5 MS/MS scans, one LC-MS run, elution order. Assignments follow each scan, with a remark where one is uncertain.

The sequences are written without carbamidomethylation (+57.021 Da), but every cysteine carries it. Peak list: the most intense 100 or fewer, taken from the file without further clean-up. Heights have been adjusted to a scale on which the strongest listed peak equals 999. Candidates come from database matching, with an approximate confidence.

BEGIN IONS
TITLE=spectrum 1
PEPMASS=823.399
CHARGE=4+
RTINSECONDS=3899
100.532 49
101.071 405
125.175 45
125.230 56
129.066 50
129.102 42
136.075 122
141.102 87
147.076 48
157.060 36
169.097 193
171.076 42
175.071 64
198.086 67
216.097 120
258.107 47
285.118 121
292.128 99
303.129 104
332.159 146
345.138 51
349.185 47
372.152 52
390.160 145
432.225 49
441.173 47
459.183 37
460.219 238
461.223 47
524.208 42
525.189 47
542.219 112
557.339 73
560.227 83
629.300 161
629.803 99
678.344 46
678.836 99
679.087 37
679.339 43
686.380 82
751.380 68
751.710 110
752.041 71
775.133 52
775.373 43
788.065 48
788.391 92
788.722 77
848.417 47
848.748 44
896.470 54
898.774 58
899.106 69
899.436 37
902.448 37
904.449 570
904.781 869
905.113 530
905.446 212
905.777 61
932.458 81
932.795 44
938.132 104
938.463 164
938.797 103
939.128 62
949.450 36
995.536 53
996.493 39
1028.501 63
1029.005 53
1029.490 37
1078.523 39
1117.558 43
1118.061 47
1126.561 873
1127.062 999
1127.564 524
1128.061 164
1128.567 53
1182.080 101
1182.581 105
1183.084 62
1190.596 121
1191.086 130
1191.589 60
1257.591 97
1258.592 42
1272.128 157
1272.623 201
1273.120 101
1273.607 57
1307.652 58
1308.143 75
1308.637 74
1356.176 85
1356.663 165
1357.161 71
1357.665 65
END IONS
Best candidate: SSQSSTPAYQPVTMRPVDVPEETDEGPQKK with an M+2 precursor
Certainty: 99%
Fragment matches: 101.071 = imm(Q), 129.102 = y_1-H2O, 136.075 = imm(Y), 141.102 = internal-PA-CO, 147.076 = a_2, 157.060 = b_2-H2O, 169.097 = internal-PA, 175.071 = b_2, 198.086 = internal-SQ-H2O, 216.097 = internal-SQ, 285.118 = b_3-H2O, 292.128 = internal-YQ, 303.129 = b_3, 332.159 = internal-PAY, 372.152 = b_4-H2O, 390.160 = b_4, 459.183 = b_5-H2O, 460.219 = internal-PAYQ, 461.223 = internal-PAYQ M+1, 557.339 = y_5, 560.227 = b_6-H2O, 629.300 = y_11 2+, 629.803 = y_11 2+ M+1, 678.836 = y_12 2+, 679.339 = y_12 2+ M+1, 686.380 = y_6, 751.380 = y_20 3+, 751.710 = y_20 3+ M+1, 752.041 = y_20 3+ M+2, 848.417 = y_22 3+, 848.748 = y_22 3+ M+1, 902.448 = y_8, 904.449 = y_24 3+, 904.781 = y_24 3+ M+1, 905.113 = y_24 3+ M+2, 905.446 = y_24 3+ M+3, 938.132 = y_25 3+, 938.463 = y_25 3+ M+1, 938.797 = y_25 3+ M+2, 939.128 = y_25 3+ M+3, 1028.501 = y_18 2+, 1029.005 = y_18 2+ M+1, 1117.558 = y_20-H2O 2+, 1118.061 = y_20-H2O 2+ M+1, 1126.561 = y_20 2+, 1127.062 = y_20 2+ M+1, 1127.564 = y_20 2+ M+2, 1128.061 = y_20 2+ M+3, 1182.080 = y_21-NH3 2+, 1182.581 = y_21-NH3 2+ M+1, 1183.084 = y_21-NH3 2+ M+2, 1190.596 = y_21 2+, 1257.591 = y_11, 1258.592 = y_11 M+1, 1272.128 = y_22 2+, 1272.623 = y_22 2+ M+1, 1273.120 = y_22 2+ M+2, 1307.652 = y_23 2+, 1308.143 = y_23 2+ M+1, 1308.637 = y_23 2+ M+2, 1356.176 = y_24 2+, 1356.663 = y_12, 1357.665 = y_12 M+1

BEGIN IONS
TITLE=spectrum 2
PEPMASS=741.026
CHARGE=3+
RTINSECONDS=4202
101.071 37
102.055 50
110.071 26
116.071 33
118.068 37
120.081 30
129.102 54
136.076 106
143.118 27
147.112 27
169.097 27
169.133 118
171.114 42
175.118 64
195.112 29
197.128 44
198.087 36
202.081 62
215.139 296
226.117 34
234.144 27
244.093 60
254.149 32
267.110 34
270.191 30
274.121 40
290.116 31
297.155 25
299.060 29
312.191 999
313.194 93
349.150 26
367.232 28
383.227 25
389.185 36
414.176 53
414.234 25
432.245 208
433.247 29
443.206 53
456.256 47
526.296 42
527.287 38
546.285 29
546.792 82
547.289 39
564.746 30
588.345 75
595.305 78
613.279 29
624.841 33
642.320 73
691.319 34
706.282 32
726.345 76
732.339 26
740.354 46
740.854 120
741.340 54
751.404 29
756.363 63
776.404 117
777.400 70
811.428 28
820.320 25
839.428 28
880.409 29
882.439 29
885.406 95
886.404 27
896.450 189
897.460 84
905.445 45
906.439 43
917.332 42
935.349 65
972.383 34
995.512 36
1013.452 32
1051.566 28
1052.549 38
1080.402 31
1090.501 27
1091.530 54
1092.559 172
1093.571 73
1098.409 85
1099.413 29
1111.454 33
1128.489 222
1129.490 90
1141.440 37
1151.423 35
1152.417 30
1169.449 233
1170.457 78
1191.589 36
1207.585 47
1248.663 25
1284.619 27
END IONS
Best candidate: RIGEADNEQDPVGLMYPTSK with an M+1 precursor
Certainty: 99%
Fragment matches: 101.071 = imm(Q), 102.055 = imm(E), 129.102 = y_1-H2O, 136.076 = imm(Y), 147.112 = y_1, 234.144 = y_2, 254.149 = internal-PVG, 270.191 = b_2, 367.232 = internal-PVGL, 414.234 = y_4-H2O, 432.245 = y_4, 433.247 = y_4 M+1, 443.206 = b_8 2+, 456.256 = b_4, 527.287 = b_5, 546.792 = y_10 2+, 547.289 = y_10 2+ M+1, 564.746 = b_10 2+, 595.305 = y_5, 613.279 = b_11 2+, 642.320 = b_6, 691.319 = b_13 2+, 726.345 = y_6, 756.363 = b_7, 839.428 = y_7, 885.406 = b_8, 886.404 = b_8 M+1, 896.450 = y_8, 897.460 = y_8 M+1, 995.512 = y_9, 1013.452 = b_9, 1092.559 = y_10, 1093.571 = y_10 M+1, 1111.454 = b_10-NH3, 1128.489 = b_10, 1129.490 = b_10 M+1, 1207.585 = y_11

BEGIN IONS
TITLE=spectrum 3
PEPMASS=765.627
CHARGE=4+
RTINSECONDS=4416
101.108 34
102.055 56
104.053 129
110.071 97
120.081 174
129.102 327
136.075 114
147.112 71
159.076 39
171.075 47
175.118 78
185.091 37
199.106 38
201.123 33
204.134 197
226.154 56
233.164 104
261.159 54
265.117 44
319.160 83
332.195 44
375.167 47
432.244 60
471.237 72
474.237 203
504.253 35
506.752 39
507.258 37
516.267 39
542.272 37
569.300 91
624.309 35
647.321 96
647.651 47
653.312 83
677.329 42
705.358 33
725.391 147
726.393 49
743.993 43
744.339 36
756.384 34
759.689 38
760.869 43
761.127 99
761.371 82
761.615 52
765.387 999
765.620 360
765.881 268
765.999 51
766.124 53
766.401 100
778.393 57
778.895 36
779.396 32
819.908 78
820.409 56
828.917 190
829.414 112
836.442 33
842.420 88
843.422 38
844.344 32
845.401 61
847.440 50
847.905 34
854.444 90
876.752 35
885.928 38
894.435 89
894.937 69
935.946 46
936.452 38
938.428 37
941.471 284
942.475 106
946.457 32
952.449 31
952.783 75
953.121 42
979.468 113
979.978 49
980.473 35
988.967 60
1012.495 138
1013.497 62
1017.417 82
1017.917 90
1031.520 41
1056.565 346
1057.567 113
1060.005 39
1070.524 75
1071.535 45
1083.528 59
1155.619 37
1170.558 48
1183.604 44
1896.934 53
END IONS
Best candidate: KPELSTADVELKDETMTSAASEGVHIDGK with an M+1 precursor
Certainty: 99%
Fragment matches: 101.108 = a_1, 102.055 = imm(E), 104.053 = imm(M), 110.071 = imm(H), 129.102 = y_1-H2O, 147.112 = y_1, 159.076 = internal-SA, 201.123 = internal-LS, 204.134 = y_2, 226.154 = b_2, 319.160 = y_3, 432.244 = y_4, 471.237 = y_9 2+, 506.752 = y_10 2+, 507.258 = y_10 2+ M+1, 542.272 = y_11 2+, 569.300 = y_5, 705.358 = b_13-NH3 2+, 725.391 = y_7, 726.393 = y_7 M+1, 760.869 = prec-H2O 4+, 761.127 = prec-NH3 4+, 761.371 = prec-NH3 4+ M+1, 761.615 = prec-NH3 4+ M+2, 778.393 = b_14 2+, 778.895 = b_14 2+ M+1, 779.396 = b_14 2+ M+2, 819.908 = b_15-H2O 2+, 820.409 = b_15-H2O 2+ M+1, 828.917 = b_15 2+, 829.414 = b_15 2+ M+1, 842.420 = b_8, 843.422 = b_8 M+1, 854.444 = y_8, 885.928 = b_16-NH3 2+, 894.435 = b_16 2+, 894.937 = b_16 2+ M+1, 935.946 = b_17-H2O 2+, 936.452 = b_17-H2O 2+ M+1, 938.428 = y_18 2+, 941.471 = y_9, 942.475 = y_9 M+1, 952.449 = b_27 3+, 952.783 = b_27 3+ M+1, 953.121 = b_27 3+ M+2, 979.468 = b_18-H2O 2+, 979.978 = b_18-H2O 2+ M+1, 980.473 = b_18-H2O 2+ M+2, 1012.495 = y_10, 1013.497 = y_10 M+1, 1070.524 = b_10, 1071.535 = b_10 M+1, 1083.528 = y_11, 1155.619 = a_11, 1170.558 = y_12, 1183.604 = b_11

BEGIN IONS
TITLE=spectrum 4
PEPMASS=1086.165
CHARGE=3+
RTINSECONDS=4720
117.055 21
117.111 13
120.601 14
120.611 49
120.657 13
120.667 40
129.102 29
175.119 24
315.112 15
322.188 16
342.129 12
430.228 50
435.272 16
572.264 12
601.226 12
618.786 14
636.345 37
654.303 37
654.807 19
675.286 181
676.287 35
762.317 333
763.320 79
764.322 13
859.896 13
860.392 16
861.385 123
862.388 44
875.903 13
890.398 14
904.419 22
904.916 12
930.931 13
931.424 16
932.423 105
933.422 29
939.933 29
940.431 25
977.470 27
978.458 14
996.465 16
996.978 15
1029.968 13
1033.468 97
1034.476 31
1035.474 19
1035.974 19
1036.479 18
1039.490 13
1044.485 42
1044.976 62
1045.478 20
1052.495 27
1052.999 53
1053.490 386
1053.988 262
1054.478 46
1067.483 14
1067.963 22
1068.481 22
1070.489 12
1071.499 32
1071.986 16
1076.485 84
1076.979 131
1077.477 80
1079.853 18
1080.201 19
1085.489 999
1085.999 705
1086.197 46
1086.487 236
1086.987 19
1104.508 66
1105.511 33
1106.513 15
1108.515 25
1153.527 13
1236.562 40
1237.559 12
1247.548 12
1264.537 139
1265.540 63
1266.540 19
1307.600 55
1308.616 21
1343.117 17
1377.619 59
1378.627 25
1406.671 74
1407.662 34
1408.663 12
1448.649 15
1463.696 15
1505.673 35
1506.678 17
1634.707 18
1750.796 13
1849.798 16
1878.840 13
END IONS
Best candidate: LAHISNPEDMQAVGSAEGAICATAVSPCNER with an M+1 precursor
Certainty: 99%
Fragment matches: 175.119 = y_1, 322.188 = b_3, 342.129 = internal-PED, 435.272 = b_4, 601.226 = internal-PEDMQ, 618.786 = b_11 2+, 636.345 = b_6, 654.303 = b_12 2+, 654.807 = b_12 2+ M+1, 675.286 = y_5, 676.287 = y_5 M+1, 762.317 = y_6, 763.320 = y_6 M+1, 764.322 = y_6 M+2, 861.385 = y_7, 862.388 = y_7 M+1, 875.903 = b_17 2+, 904.419 = b_18 2+, 904.916 = b_18 2+ M+1, 930.931 = b_19-H2O 2+, 932.423 = y_8, 933.422 = y_8 M+1, 939.933 = b_19 2+, 940.431 = b_19 2+ M+1, 977.470 = b_9, 996.465 = b_20 2+, 1033.468 = y_9, 1034.476 = y_9 M+1, 1035.474 = y_9 M+2, 1036.479 = y_9 M+3, 1067.483 = b_21-H2O 2+, 1076.485 = b_21 2+, 1076.979 = b_21 2+ M+1, 1077.477 = b_21 2+ M+2, 1104.508 = y_10, 1105.511 = y_10 M+1, 1106.513 = y_10 M+2, 1108.515 = b_10, 1153.527 = b_23-H2O 2+, 1236.562 = b_11, 1237.559 = b_11 M+1, 1264.537 = y_11, 1265.540 = y_11 M+1, 1266.540 = y_11 M+2, 1307.600 = b_12, 1377.619 = y_12, 1378.627 = y_12 M+1, 1406.671 = b_13, 1448.649 = y_13, 1463.696 = b_14, 1505.673 = y_14, 1506.678 = y_14 M+1, 1634.707 = y_15, 1750.796 = b_17, 1849.798 = y_18, 1878.840 = b_19

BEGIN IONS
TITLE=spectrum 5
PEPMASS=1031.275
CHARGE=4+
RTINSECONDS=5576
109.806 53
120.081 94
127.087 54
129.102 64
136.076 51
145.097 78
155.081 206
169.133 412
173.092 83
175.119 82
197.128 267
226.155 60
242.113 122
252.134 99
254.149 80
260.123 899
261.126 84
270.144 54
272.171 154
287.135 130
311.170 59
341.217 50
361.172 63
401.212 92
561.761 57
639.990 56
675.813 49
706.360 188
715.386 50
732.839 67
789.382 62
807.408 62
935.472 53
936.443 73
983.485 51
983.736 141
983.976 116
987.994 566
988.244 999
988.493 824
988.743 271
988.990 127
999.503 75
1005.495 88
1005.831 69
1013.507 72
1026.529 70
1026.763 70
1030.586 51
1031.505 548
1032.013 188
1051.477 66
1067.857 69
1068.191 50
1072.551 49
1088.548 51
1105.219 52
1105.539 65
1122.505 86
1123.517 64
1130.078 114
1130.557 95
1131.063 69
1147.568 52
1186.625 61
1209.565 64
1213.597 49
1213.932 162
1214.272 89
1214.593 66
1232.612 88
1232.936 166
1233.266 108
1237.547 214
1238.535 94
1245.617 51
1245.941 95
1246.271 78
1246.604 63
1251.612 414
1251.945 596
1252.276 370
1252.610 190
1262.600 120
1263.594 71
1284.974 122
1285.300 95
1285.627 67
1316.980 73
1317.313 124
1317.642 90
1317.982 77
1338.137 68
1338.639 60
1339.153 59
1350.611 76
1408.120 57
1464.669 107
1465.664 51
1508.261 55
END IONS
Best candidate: ATPVGGPDILAN[+0.9840]GGPKPETTNTLIDLLNLDADETPAHEPR with an M+1 precursor
Certainty: 60%
Also possible: ATPVGGPDILANGGPKPETTNTLIDLLNLDADETPAHEPR with an M+2 precursor [20%]; ATPVGGPDILANGGPKPETTN[+0.9840]TLIDLLNLDADETPAHEPR with an M+1 precursor [5%]
Fragment matches (top candidate): 145.097 = a_2, 155.081 = b_2-H2O, 173.092 = b_2, 175.119 = y_1, 252.134 = b_3-H2O, 254.149 = internal-PVG, 270.144 = b_3, 272.171 = y_2, 311.170 = internal-PVGG, 341.217 = internal-LLN, 401.212 = y_3, 561.761 = y_10 2+, 675.813 = y_12 2+, 706.360 = y_6, 732.839 = y_13 2+, 789.382 = y_14 2+, 807.408 = y_7, 936.443 = y_8, 987.994 = y_38 4+, 988.244 = y_38 4+ M+1, 988.493 = y_38 4+ M+2, 988.743 = y_38 4+ M+3, 1005.495 = y_28 3+, 1005.831 = y_28 3+ M+1, 1026.529 = prec-H2O 4+, 1026.763 = prec-NH3 4+, 1051.477 = y_9, 1105.219 = y_31 3+, 1122.505 = y_10, 1123.517 = y_10 M+1, 1147.568 = b_13-NH3, 1213.597 = y_34 3+, 1213.932 = y_34 3+ M+1, 1214.272 = y_34 3+ M+2, 1232.612 = y_35 3+, 1232.936 = y_35 3+ M+1, 1233.266 = y_35 3+ M+2, 1237.547 = y_11, 1251.612 = y_36 3+, 1251.945 = y_36 3+ M+1, 1252.276 = y_36 3+ M+2, 1252.610 = y_36 3+ M+3, 1316.980 = y_38 3+, 1317.313 = y_38 3+ M+1, 1317.642 = y_38 3+ M+2, 1317.982 = y_38 3+ M+3, 1338.137 = y_24 2+, 1338.639 = y_24 2+ M+1, 1350.611 = y_12, 1464.669 = y_13, 1465.664 = y_13 M+1

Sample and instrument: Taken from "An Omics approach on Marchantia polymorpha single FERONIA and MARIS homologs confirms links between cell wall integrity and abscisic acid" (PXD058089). The biological source of the sample is Marchantia polymorpha. Thalli with rhizoids ground, urea/DTT extraction, chloroform-methanol precipitation, trypsin digest; pooled library SCX StageTip fractionation; EASY-nLC 1200 C18 nanoLC, Q Exactive Plus, data-dependent Top15 HCD. Sample details: run type: fraction series; material: thallus with rhizoids; pooled conditions: Tak-1, Tak-2, Mpfer-1, Mpmri-1; extract: strong cation exchange fractionation; fraction: SCX fraction 7. Proteolysis: trypsin. The fragmentation method was HCD, and the measurements were made on Q Exactive Plus.